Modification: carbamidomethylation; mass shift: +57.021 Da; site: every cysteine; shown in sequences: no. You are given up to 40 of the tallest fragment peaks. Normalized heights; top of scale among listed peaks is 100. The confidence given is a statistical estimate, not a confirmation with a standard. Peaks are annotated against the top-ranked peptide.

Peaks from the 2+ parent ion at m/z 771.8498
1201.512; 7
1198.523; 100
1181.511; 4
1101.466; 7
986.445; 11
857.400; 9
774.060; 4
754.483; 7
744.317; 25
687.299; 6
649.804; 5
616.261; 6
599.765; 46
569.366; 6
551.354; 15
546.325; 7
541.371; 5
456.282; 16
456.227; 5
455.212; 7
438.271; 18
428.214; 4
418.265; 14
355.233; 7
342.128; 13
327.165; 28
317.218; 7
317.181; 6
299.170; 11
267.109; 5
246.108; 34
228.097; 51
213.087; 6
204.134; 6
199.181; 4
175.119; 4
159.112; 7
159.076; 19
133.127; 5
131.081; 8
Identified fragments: 175.119 = y1 +R, 456.227 = y4 +GHS, 616.261 = y5 +C, 687.299 = y6 +A, 744.317 = y7 +G, 857.400 = y8 +L, 986.445 = y9 +E, 1101.466 = y10 +D, 1198.523 = y11 +P, 599.765 = y11(2+), 159.076 = b2 +SA, 246.108 = b3 +S, 228.097 = b3-H2O, 327.165 = b4-H2O, 131.081 = a2, 213.087 = int PD, 342.128 = int PDE, 455.212 = int PDEL
Putative peptide: SASVPDELGACGHSR [near certain, 99%]
PTMs: only the fixed ones | Calculated monoisotopic mass: 1541.6893 Da | Precursor mass error: -2.7 ppm | Matched intensity: 69% | Cleavages seen: 11 of 14 | Protein: EEIG family member 2 (EEIG2, Q5T8I3) | Location: 191-205 | Measured neutral mass: 1541.685 Da | Order taken from the database: S1-A2, G12-S14

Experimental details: The sample was sourced from Homo sapiens. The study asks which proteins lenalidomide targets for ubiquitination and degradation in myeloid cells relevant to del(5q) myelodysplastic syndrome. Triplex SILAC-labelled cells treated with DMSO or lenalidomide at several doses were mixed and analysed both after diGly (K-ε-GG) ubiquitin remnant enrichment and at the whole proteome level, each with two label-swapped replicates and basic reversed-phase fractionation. Experimental condition: extract: whole proteome; method: triplex SILAC (light/medium/heavy), basic reversed-phase fractionation, Q Exactive; silac mix: light lenalidomide 1 uM, medium lenalidomide 10 uM, heavy DMSO; fraction: 12. The protein sample was treated with trypsin for digestion. Precursor fragmentation: HCD.